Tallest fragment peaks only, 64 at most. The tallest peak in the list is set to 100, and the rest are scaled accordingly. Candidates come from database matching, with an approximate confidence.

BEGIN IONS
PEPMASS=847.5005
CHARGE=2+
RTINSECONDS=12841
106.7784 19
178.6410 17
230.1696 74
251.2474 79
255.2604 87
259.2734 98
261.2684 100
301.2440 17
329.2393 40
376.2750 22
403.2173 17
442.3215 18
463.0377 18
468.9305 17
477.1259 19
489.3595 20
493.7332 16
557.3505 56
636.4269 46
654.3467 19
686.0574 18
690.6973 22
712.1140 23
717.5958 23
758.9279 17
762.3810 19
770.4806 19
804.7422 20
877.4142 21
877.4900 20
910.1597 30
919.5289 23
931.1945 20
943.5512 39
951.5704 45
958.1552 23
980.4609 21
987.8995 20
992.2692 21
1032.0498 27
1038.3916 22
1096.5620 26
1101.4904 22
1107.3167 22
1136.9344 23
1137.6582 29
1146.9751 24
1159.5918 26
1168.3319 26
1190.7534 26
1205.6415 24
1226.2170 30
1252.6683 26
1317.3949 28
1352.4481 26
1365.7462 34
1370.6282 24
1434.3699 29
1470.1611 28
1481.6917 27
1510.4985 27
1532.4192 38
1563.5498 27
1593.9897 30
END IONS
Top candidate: [TMT6plex]-VIDWSIDFLK[TMT6plex], confident, 99%
Modified residues: a TMT 6/10/11-plex tag on the N-terminus and a TMT 6/10/11-plex tag on K10 | Bonds covered: 8 of 9 | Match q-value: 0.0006 | Protein match: Dynein heavy chain, axonemal (MGAL_10B040134, A0A8B6GK18) | Organism: Mytilus galloprovincialis | Neutral mass: 1692.986 Da | Order not shown by the fragments: S5-I6
Ions assigned: 376.2750: y1; 489.3595: y2; 636.4269: y3; 951.5704: y6; 1137.6582: y7; 1252.6683: y8; 1365.7462: y9; 329.2393: b1; 442.3215: b2; 557.3505: b3; 943.5512: b6; 1205.6415: b8; 301.2440: a1; 230.1696: whole tag

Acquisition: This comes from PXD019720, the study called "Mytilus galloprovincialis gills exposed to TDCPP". Organism of origin: Mytilus galloprovincialis. Experimental condition: run type: fraction series; material: gills; mixed conditions: control, solvent control (acetone) and TDCPP 10 µg/L at 7 and 28 days; extract: high pH reversed-phase peptide fraction; fraction: fraction 7. Peptides were generated by digestion with trypsin. The experiment used LTQ Orbitrap Elite as its mass spectrometer.